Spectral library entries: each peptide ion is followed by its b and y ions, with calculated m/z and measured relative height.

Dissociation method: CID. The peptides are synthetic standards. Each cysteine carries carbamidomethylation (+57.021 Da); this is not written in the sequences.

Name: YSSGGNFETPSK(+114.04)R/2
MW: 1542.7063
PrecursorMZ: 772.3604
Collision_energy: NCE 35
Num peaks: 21
417.2568 3 y(2)
504.2889 4 y(3)
546.7753 2 y(8) 2+
566.2205 4 b(6)
575.2860 3 y(9) 2+
601.3416 100 y(4)
603.7968 9 y(10) 2+
647.3127 35 y(11) 2+
685.3046 2 b(12) 2+
690.8287 7 y(12) 2+
702.3893 57 y(5)
713.2889 5 b(7)
831.4319 35 y(6)
842.3315 6 b(8)
943.3792 10 b(9)
978.5003 21 y(7)
1092.5432 7 y(8)
1149.5647 4 y(9)
1206.5862 4 y(10)
1293.6182 2 y(11)
1369.6019 4 b(12)

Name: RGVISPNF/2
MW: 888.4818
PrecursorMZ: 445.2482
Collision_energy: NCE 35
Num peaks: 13
166.0863 34 y(1)
213.6448 2 b(4) 2+
280.1292 5 y(2)
305.6872 2 b(6) 2+
313.1983 4 b(3)
362.7086 16 b(7) 2+
377.1819 63 y(3)
426.2823 64 b(4)
464.2140 46 y(4)
513.3143 100 b(5)
577.2980 2 y(5)
610.3671 2 b(6)
724.4100 85 b(7)

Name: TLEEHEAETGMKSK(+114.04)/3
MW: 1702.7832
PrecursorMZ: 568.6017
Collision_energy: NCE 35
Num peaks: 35
215.1390 23 b(2)
261.1557 6 y(1)
304.1653 5 y(4) 2+
332.6760 5 y(5) 2+
344.1816 3 b(3)
348.1878 10 y(2)
370.1665 1 b(6) 2+
383.1998 29 y(6) 2+
405.6851 4 b(7) 2+
447.7211 5 y(7) 2+
470.2064 23 b(8) 2+
473.2242 4 b(4)
476.2827 27 y(3)
483.2397 2 y(8) 2+
520.7302 32 b(9) 2+
547.7610 28 y(9) 2+
607.3232 48 y(4)
610.2831 3 b(5)
614.7612 11 b(11) 2+
616.2904 10 y(10) 2+
664.3447 61 y(5)
678.8087 7 b(12) 2+
680.8117 14 y(11) 2+
722.3246 17 b(13) 2+
739.3257 6 b(6)
745.3330 100 y(12) 2+
765.3923 29 y(6)
801.8751 8 y(13) 2+
810.3629 10 b(7)
894.4349 5 y(7)
939.4054 26 b(8)
965.4720 1 y(8)
1040.4531 3 b(9)
1097.4746 3 b(10)
1228.5150 2 b(11)

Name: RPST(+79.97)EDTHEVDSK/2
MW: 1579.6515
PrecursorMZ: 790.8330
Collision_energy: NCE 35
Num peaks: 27
234.1448 9 y(2)
254.1611 100 b(2)
341.1932 2 b(3)
349.1718 17 y(3)
448.2402 7 y(4)
502.6953 4 b(8) 2+
567.2166 8 b(9) 2+
577.2828 23 y(5)
616.7508 16 b(10) 2+
620.7401 3 y(10) 2+
651.2498 14 b(5)
664.2561 2 y(11) 2+
674.2643 8 b(11) 2+
712.7825 10 y(12) 2+
714.3417 18 y(6)
717.7803 5 b(12) 2+
766.2767 23 b(6)
815.3893 34 y(7)
867.3244 1 b(7)
930.4163 15 y(8)
1059.4589 21 y(9)
1133.4259 7 b(9)
1232.4943 6 b(10)
1240.4729 12 y(10)
1327.5050 62 y(11)
1347.5212 15 b(11)
1424.5577 1 y(12)

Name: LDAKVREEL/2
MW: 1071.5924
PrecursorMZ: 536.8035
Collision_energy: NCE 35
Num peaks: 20
229.1183 5 b(2)
261.1445 2 y(2)
300.1554 1 b(3)
342.2136 1 b(6) 2+
387.2294 5 y(6) 2+
390.1871 5 y(3)
406.7349 4 b(7) 2+
422.7480 100 y(7) 2+
428.2504 5 b(4)
471.2562 46 b(8) 2+
480.2614 32 y(8) 2+
527.3188 41 b(5)
546.2882 7 y(4)
645.3566 18 y(5)
683.4199 7 b(6)
773.4516 4 y(6)
812.4625 7 b(7)
844.4887 6 y(7)
941.5051 2 b(8)
959.5156 1 y(8)

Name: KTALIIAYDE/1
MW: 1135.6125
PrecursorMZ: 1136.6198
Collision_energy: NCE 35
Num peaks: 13
414.2711 2 b(4)
426.1507 2 y(3)
497.1878 2 y(4)
527.3552 24 b(5)
610.2719 5 y(5)
640.4392 50 b(6)
711.4763 51 b(7)
723.3560 4 y(6)
836.4400 2 y(7)
874.5397 100 b(8)
907.4771 2 y(8)
989.5666 94 b(9)
1008.5248 3 y(9)

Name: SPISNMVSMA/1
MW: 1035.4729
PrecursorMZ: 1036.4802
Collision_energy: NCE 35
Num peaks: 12
298.1761 1 b(3)
385.2082 3 b(4)
499.2511 11 b(5)
538.2364 3 y(5)
630.2916 39 b(6)
652.2793 1 y(6)
729.3600 86 b(7)
739.3113 13 y(7)
816.3920 32 b(8)
852.3954 3 y(8)
947.4325 100 b(9)
949.4482 7 y(9)

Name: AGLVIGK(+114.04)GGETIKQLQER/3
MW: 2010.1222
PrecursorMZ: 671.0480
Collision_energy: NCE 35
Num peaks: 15
242.1499 6 b(3)
341.2183 8 b(4)
432.2201 1 y(3)
454.3024 4 b(5)
508.2984 2 y(8) 2+
545.3042 1 y(4)
572.8196 1 y(9) 2+
601.3304 2 y(10) 2+
629.8411 11 y(11) 2+
750.9101 7 y(12) 2+
753.4617 4 b(7)
779.4208 100 y(13) 2+
801.4577 2 y(6)
835.9628 39 y(14) 2+
885.4971 8 y(15) 2+